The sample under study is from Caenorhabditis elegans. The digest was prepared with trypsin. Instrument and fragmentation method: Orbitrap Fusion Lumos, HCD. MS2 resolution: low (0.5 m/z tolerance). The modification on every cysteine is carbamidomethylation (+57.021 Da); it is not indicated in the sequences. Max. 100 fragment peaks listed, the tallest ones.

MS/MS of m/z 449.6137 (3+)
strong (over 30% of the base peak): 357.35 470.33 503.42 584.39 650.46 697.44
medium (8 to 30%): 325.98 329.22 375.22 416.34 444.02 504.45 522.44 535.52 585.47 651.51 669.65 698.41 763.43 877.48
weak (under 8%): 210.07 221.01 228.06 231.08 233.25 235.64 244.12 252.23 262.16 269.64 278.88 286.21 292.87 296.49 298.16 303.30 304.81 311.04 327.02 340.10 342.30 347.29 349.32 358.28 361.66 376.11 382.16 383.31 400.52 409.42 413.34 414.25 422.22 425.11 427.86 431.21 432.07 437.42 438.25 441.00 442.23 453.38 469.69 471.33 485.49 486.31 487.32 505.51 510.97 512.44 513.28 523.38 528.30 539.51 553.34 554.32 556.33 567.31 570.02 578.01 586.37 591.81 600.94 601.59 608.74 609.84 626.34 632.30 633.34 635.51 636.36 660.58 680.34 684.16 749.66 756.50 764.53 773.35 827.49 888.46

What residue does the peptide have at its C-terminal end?
Lysine [K].

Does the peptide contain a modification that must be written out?
The answer is no.

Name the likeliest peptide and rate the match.
RSILNLFSLRK, very strong, 99%

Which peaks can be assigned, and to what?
{"303.30": "y2", "416.34": "y3", "503.42": "y4", "650.46": "y5", "325.98": "y5²⁺", "763.43": "y6", "877.48": "y7", "244.12": "b2", "357.35": "b3", "470.33": "b4", "584.39": "b5", "697.44": "b6", "600.94": "b10²⁺", "329.22": "a3", "444.02": "prec-H2O³⁺", "358.28": "b3 M+1", "471.33": "b4 M+1", "504.45": "y4 M+1", "585.47": "b5 M+1", "651.51": "y5 M+1", "698.41": "b6 M+1", "764.53": "y6 M+1"}